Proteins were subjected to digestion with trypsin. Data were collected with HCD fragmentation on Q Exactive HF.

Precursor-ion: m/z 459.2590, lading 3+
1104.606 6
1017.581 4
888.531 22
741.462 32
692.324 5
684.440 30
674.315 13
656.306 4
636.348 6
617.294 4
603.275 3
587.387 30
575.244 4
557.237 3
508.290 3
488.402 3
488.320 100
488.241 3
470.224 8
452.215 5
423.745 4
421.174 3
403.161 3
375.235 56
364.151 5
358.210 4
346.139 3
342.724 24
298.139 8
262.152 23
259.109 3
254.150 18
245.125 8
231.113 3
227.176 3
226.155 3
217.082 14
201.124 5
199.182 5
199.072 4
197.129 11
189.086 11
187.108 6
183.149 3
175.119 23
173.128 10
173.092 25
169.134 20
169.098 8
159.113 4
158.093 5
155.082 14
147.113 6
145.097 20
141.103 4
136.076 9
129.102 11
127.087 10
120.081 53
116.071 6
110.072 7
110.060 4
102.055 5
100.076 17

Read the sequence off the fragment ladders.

The precursor's neutral mass is 1374.755 Da, given m/z 459.2590 and charge 3+.

Start at 19.018 (water plus a proton) and follow the y series from the C-terminus:
y1 175.119: +156.101 = R
y2 262.152: +87.033 = S
y3 375.235: +113.083 = L/I
y4 488.320: +113.085 = L/I
y5 587.387: +99.067 = V
y6 684.440: +97.053 = P
y7 741.462: +57.022 = G
y8 888.531: +147.069 = F
y9 1017.581: +129.050 = E
y10 1104.606: +87.025 = S
From the end of the y ladder to the whole peptide (MH+): 271.16 = a gap, not read here

b series, N-terminal end first, starting from the mass of a proton (1.007):
b2 173.092: +172.085 = a gap that may be A + T (this step gives no order)
b? 692.324: +519.232 = a gap, not read here

Across the two ladders, b 173.092 to the complement of y 1104.606: 99.07 = V

The steps fix <gap 172.085>VSEFGPVLLSR, where a mass stands for residues that they leave open. Each L may be isoleucine.

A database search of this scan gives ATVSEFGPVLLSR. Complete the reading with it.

172.085: AT, 172.085 by calculation
Total: 1374.751 Da calculated, 1374.755 Da from the precursor.

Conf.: 0.99
Fragment annotation: 175.119 is y1, 262.152 is y2, 375.235 is y3, 488.320 is y4, 587.387 is y5, 684.440 is y6, 342.724 is y6++, 741.462 is y7, 888.531 is y8, 1017.581 is y9, 1104.606 is y10, 173.092 is b2, 692.324 is b7, 158.093 is y1-NH3, 245.125 is y2-NH3, 358.210 is y3-NH3, 155.082 is b2-H2O, 254.150 is b3-H2O, 470.224 is b5-H2O, 617.294 is b6-H2O, 674.315 is b7-H2O, 145.097 is a2, 159.113 is int VS-CO, 169.098 is int VS-H2O, 169.134 is int PV-CO, 173.128 is int TV-CO, 187.108 is int VS, 189.086 is int SE-CO, 197.129 is int PV, 199.072 is int SE-H2O, 199.182 is int LL-CO, 201.124 is int TV, 217.082 is int SE, 227.176 is int LL, 346.139 is int SEF-H2O, 364.151 is int SEF, 421.174 is int SEFG, 102.055 is immonium E, 120.081 is immonium F